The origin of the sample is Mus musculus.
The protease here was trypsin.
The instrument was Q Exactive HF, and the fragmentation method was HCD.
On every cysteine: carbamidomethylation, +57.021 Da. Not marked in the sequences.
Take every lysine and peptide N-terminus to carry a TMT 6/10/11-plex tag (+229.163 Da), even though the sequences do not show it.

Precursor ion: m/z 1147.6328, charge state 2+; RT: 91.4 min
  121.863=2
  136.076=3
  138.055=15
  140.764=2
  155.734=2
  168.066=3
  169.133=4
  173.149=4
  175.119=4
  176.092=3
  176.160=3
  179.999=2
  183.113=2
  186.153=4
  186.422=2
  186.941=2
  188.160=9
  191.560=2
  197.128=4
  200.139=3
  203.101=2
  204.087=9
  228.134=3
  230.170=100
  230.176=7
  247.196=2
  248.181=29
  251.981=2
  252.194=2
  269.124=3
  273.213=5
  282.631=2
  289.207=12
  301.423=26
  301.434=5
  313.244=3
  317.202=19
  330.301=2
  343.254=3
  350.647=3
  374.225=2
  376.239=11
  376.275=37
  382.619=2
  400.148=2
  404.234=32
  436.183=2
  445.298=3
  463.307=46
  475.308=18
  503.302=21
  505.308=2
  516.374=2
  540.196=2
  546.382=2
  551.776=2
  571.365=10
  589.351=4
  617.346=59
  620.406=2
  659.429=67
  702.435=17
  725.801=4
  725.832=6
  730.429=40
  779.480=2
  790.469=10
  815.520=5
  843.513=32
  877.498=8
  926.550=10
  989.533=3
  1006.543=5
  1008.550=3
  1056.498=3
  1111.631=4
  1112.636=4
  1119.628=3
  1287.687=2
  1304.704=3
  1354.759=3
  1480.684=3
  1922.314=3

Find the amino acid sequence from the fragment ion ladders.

Given a precursor m/z of 1147.6328 and a charge of 2+, the neutral mass equals 2293.251 Da.

y ions in order from the C-terminus, measured from water plus a proton (19.018):
y1 376.275: +357.257 = K(+229.16)
y2 463.307: +87.032 = S
y4 659.429: +196.122 = a gap that fits P + V (order open)
y5 790.469: +131.040 = M
y6 877.498: +87.029 = S
y7 1006.543: +129.045 = E
y8 1119.628: +113.085 = L/I
y10 1304.704: +185.076 = a gap that fits A + N, or G + Q (order open)
Beyond the last y ion, up to the whole peptide (MH+): 989.55 = an unassigned stretch

b ladder (N-terminus first), start = proton (1.007):
b1 317.202: +316.195 = S with the terminal +229.16
b2 404.234: +87.032 = S
b3 503.302: +99.068 = V
b4 617.346: +114.044 = N
b5 730.429: +113.083 = L/I
b6 843.513: +113.084 = L/I

b 843.513 plus y 1304.704 differs from the neutral mass plus two protons by 147.05 = M(+15.99)

That gives SSVNLLM(ox)[185.076 Da]LESM[196.122 Da]SK; these steps do not settle the rest. Leu and Ile weigh the same, so both are written L.

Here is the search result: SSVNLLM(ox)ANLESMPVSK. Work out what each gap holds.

185.076: AN, 185.080 by calculation
196.122: PV, 196.121 by calculation
The peptide's calculated mass is 2293.243 Da.

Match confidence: confident, 99%
Annotation: internal PV-CO (169.133), internal PV (197.128), internal NL-CO (200.139), internal NL (228.134), tag ion (230.170), a1 (289.207), b1 (317.202), a2 (376.239), y1 (376.275), b2 (404.234), y2-H2O (445.298), y2 (463.307), a3 (475.308), b3 (503.302), a4 (589.351), b4 (617.346), y4 (659.429), a5 (702.435), b5 (730.429), y5 (790.469), a6 (815.520), b6 (843.513), y6 (877.498), b7-CH4SO (926.550), y16++ (989.533), y7 (1006.543), b9-CH4SO (1111.631), b9-CH4SO isotope (1112.636), y8 (1119.628), y10-NH3 (1287.687), y10 (1304.704)